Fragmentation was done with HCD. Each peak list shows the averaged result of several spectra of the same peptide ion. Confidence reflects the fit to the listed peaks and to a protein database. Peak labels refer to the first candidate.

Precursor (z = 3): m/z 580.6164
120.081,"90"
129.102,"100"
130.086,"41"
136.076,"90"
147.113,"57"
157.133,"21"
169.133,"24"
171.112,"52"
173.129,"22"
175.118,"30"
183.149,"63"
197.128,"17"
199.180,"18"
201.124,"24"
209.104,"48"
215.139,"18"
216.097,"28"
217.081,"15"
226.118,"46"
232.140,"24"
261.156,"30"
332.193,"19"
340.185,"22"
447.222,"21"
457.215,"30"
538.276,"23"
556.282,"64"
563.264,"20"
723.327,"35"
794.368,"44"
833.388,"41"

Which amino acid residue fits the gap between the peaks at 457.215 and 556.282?
The gap is 99.067, which matches valine (V), residue mass 99.068.

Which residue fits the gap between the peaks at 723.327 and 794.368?
For a gap of 71.041, the match is alanine (A), with residue mass 71.037.

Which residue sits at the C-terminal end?
Lysine, i.e. K.

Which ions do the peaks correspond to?
120.081 = imm F, 129.102 = y1-H2O, 130.086 = y1-NH3, 136.076 = imm Y, 147.113 = y1, 332.193 = internal IAF, 447.222 = y4, 457.215 = b4, 538.276 = b5-H2O, 556.282 = b5, 723.327 = y6, 794.368 = y7, 833.388 = b7

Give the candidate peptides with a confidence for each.
RDGQVYNIAFENGEK
P(correct): 0.99

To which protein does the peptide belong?
DNA topoisomerase 4 subunit B (parE, P20083), residues 132 to 146.

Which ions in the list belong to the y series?
y1, y4, y6 and y7.

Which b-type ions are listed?
b4, b5 and b7.